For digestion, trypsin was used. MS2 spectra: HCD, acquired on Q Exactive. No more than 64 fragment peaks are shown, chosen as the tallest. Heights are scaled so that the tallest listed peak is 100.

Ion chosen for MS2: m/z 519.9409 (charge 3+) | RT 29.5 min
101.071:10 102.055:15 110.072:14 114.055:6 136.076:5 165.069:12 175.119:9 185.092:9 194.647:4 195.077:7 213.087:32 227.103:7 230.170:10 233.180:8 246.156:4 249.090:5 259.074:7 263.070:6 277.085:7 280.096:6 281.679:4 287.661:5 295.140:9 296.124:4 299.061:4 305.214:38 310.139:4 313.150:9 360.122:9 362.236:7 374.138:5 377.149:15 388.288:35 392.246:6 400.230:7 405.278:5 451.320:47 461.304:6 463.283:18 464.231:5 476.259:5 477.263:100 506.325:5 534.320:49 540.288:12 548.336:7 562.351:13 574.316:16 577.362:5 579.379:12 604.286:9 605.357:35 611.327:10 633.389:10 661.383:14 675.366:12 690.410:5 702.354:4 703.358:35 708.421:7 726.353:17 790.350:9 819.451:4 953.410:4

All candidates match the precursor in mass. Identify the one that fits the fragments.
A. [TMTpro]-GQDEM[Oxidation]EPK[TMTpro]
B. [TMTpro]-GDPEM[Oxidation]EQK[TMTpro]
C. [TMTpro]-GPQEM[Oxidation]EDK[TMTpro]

Select B ([TMTpro]-GDPEM[Oxidation]EQK[TMTpro]). The b and y ions that match come to 2 for A, 7 for B and 2 for C.

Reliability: 99%
Ion assignments: y1 +K[TMTpro] 451.320, y2 +Q 579.379, y3 +E 708.421, b1 +[TMTpro]-G 362.236, b2 +D 477.263, b3 +P 574.316, b4 +E 703.358, y2-17 562.351, y2-17(2+) 281.679, y3-18 690.410, a4 675.366, int(PEM[Oxidation]) 374.138, imm. Q 101.071, imm. E 102.055, cleaved tag 305.214